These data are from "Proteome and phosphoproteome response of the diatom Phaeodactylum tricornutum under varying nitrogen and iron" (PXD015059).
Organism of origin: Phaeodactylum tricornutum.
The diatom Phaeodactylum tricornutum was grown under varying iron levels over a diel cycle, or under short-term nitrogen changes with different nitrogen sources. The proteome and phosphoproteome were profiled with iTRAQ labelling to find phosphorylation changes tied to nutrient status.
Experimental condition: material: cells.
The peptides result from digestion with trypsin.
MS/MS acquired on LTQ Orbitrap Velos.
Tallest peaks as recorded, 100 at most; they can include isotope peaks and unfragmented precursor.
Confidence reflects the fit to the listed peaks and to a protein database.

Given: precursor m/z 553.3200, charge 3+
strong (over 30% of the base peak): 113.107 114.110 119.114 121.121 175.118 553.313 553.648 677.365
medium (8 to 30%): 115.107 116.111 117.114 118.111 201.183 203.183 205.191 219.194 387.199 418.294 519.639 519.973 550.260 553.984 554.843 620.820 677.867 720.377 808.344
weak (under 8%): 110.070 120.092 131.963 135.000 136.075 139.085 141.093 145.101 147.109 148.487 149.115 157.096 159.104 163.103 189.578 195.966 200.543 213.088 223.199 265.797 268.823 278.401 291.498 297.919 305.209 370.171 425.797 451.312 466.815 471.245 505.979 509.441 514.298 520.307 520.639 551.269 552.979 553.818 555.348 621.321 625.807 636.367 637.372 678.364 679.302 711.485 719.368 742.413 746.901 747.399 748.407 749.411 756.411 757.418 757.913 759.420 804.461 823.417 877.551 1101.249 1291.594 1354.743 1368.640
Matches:
#1 (+304.21)-IK(+304.21)EEYPDR (99%)
Elemental formula: C60[13C]14H120N18[15N]2O22; Theoretical neutral mass: 1656.9296 Da; Share of listed intensity explained: 61%; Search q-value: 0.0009; Measured neutral mass: 1656.938 Da; Order taken from the database: P6-D7
Explained peaks: 175.118 y1, 387.199 y3, 550.260 y4, 679.302 y5, 808.344 y6, 620.820 y7++, 418.294 b1, 425.797 b2++, 636.367 b5++, 742.413 b7++, 370.171 y3-NH3, 553.313 parent+++, 136.075 immonium Y, 305.209 tag ion, 113.107 reporter ion, 114.110 reporter ion, 115.107 reporter ion, 116.111 reporter ion, 117.114 reporter ion, 118.111 reporter ion, 119.114 reporter ion, 121.121 reporter ion, 553.648 parent+++ isotope, 553.984 parent+++ 2nd isotope, 621.321 y7++ isotope